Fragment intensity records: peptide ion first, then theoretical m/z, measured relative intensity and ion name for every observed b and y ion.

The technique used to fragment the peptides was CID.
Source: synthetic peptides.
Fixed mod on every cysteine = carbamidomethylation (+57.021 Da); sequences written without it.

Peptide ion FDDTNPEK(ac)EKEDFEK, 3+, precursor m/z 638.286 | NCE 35
263.103 9 b2
378.130 4 b3
398.198 1 y6 2+
423.224 3 y3
462.719 1 y7 2+
479.177 3 b4
538.251 3 y4
547.772 4 y8 2+
559.735 1 b9 2+
593.220 6 b5
612.293 4 y9 2+
660.820 48 y10 2+
690.273 1 b6
717.841 23 y11 2+
745.818 1 b12 2+
768.365 12 y12 2+
819.316 1 b7
825.878 100 y13 2+
883.873 38 b14 2+

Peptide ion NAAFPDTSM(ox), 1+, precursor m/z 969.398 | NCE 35
354.133 1 y3
404.193 2 b4
566.213 100 y5
616.273 1 b6
713.281 39 y6
717.320 6 b7
784.318 16 y7
804.352 9 b8
855.355 2 y8

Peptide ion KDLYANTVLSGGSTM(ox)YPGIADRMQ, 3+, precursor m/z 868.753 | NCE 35
310.645 4 y5 2+
357.213 2 b3
403.706 2 b7 2+
434.218 5 y3
444.224 19 y8 2+
453.240 6 b8 2+
509.782 2 b9 2+
520.277 4 b4
525.755 11 y9 2+
549.245 11 y4
553.298 2 b10 2+
581.809 2 b11 2+
591.314 6 b5
599.273 6 y10 2+
610.320 6 b12 2+
620.282 36 y5
649.797 5 y11 2+
653.836 3 b13 2+
693.313 5 y12 2+
704.359 6 b14 2+
705.357 7 b6
721.824 7 y13 2+
733.366 8 y6
750.334 17 y14 2+
777.877 8 b15 2+
790.388 18 y7
793.851 27 y15 2+
806.404 17 b7
850.393 100 y16 2+
859.409 34 b16 2+
887.440 65 y8
899.927 7 y17 2+
905.473 28 b8
907.935 7 b17 2+
936.446 4 b18 2+
950.451 4 y18 2+
992.988 23 b19 2+
1007.472 6 y19 2+
1018.557 19 b9
1028.506 12 b20 2+
1042.991 4 y20 2+
1050.504 18 y9
1086.020 7 b21 2+
1105.589 9 b10
1124.522 3 y21 2+
1162.610 3 b11
1164.070 11 b22 2+
1181.064 6 y22 2+
1197.539 10 y10
1219.632 8 b12
1229.591 59 b23 2+
1238.578 2 y23 2+
1298.587 3 y11
1306.664 3 b13
1407.711 3 b14
1442.640 1 y13
1554.747 2 b15
1586.694 1 y15
1717.810 4 b16

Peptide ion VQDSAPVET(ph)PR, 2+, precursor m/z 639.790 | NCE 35
228.134 11 b2
272.172 10 y2
343.161 10 b3
389.678 1 y6 2+
425.197 1 y7 2+
430.193 4 b4
453.186 9 y3
468.713 2 y8 2+
501.230 35 b5
582.228 9 y4
590.256 26 y10 2+
598.283 3 b6
681.297 3 y5
697.352 4 b7
778.349 100 y6
826.394 5 b8
849.387 8 y7
936.419 13 y8
1007.408 1 b9
1051.446 39 y9

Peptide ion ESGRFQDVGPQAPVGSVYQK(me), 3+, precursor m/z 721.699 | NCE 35
446.250 25 y8 2+
452.250 2 y3
460.217 1 b8 2+
481.769 6 y9 2+
537.254 2 b10 2+
545.798 1 y10 2+
551.319 2 y4
577.273 1 b5
594.325 15 y11 2+
601.283 14 b11 2+
622.835 24 y12 2+
636.802 56 b12 2+
638.351 6 y5
672.370 7 y13 2+
685.328 4 b13 2+
695.372 15 y6
705.331 5 b6
734.863 3 b14 2+
763.373 2 b15 2+
794.441 4 y7
820.358 4 b7
856.424 2 b17 2+
891.493 100 y8
919.427 17 b8
937.955 3 b18 2+
962.531 12 y9
974.008 2 y18 2+
976.448 11 b9
1001.984 3 b19 2+
1090.589 1 y10
1201.560 2 b11
1244.663 2 y12
1272.597 9 b12

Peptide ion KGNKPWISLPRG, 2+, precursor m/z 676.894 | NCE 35
300.167 3 b3
329.193 5 y3
428.262 24 b4
442.277 3 y4
525.314 1 b5
527.314 3 y9 2+
529.309 13 y5
584.335 5 y10 2+
612.846 17 y11 2+
639.378 61 b11 2+
642.393 6 y6
711.394 2 b6
824.478 6 b7
828.473 5 y7
911.510 2 b8
925.525 100 y8
1024.594 6 b9
1053.620 4 y9
1167.663 2 y10
1224.685 9 y11

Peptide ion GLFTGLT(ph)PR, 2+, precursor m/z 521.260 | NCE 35
171.113 3 b2
175.119 5 y1
272.172 34 y2
312.149 3 y5 2+
318.181 21 b3
362.673 2 y6 2+
419.229 45 b4
436.207 100 y7 2+
453.186 60 y3
476.250 21 b5
492.749 75 y8 2+
566.270 34 y4
589.334 34 b6
623.291 69 y5
724.339 57 y6
770.348 13 b7
867.401 2 b8
871.407 19 y7

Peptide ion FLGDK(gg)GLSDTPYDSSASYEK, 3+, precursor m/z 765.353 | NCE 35
261.160 10 b2
276.155 3 y2
299.148 1 y5 2+
318.181 2 b3
366.687 2 b6 2+
386.180 1 y7 2+
423.229 1 b7 2+
433.208 7 b4
439.219 4 y3
443.693 2 y8 2+
466.745 2 b8 2+
524.259 6 b9 2+
525.225 3 y9 2+
526.251 10 y4
573.751 100 y10 2+
574.783 36 b10 2+
597.288 11 y5
623.309 6 b11 2+
624.275 24 y11 2+
675.346 14 b5
681.788 3 y12 2+
684.320 13 y6
704.841 14 b12 2+
725.304 18 y13 2+
732.367 16 b6
771.352 10 y7
781.846 4 y14 2+
805.870 4 b14 2+
810.357 7 y15 2+
845.452 20 b7
849.386 3 b15 2+
884.905 5 b16 2+
886.379 26 y8
928.421 5 b17 2+
931.426 9 y16 2+
932.484 17 b8
988.940 4 y17 2+
1009.953 5 b18 2+
1017.450 84 y18 2+
1047.510 9 b9
1049.442 17 y9
1074.474 7 b19 2+
1146.495 51 y10
1148.558 38 b10
1245.611 3 b11
1247.543 4 y11
1362.570 1 y12

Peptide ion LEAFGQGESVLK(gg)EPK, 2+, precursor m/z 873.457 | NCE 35
244.166 2 y2
314.171 10 b3
373.208 17 y3
461.239 7 b4
518.261 4 b5
615.346 45 y4
643.341 16 y11 2+
646.320 11 b6
687.357 2 b12 2+
703.341 3 b7
716.875 60 y12 2+
728.430 61 y5
751.878 2 b13 2+
752.394 93 y13 2+
800.404 3 b14 2+
816.915 31 y14 2+
827.499 19 y6
832.384 13 b8
914.531 55 y7
919.416 4 b9
1018.484 11 b10
1043.573 23 y8
1100.595 100 y9
1131.568 16 b11
1228.653 19 y10
1285.675 59 y11
1373.706 41 b12
1432.743 9 y12
1502.749 40 b13
1503.780 19 y13

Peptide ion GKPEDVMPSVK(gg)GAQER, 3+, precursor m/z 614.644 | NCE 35
186.124 7 b2
304.162 3 y2
401.712 16 y6 2+
412.219 2 b4
432.220 7 y3
451.246 9 y7 2+
471.223 1 b9 2+
494.762 2 y8 2+
503.257 7 y4
520.758 2 b10 2+
527.246 9 b5
543.289 36 y9 2+
560.279 45 y5
608.809 7 y10 2+
626.314 5 b6
641.827 13 b11 2+
658.343 6 y11 2+
670.337 3 b12 2+
705.856 5 b13 2+
715.856 5 y12 2+
757.355 22 b7
769.885 4 b14 2+
780.378 4 y13 2+
802.417 17 y6
828.904 100 y14 2+
834.406 4 b15 2+
901.485 2 y7
941.440 4 b9
988.517 2 y8
1040.508 9 b10
1085.570 11 y9
1216.610 1 y10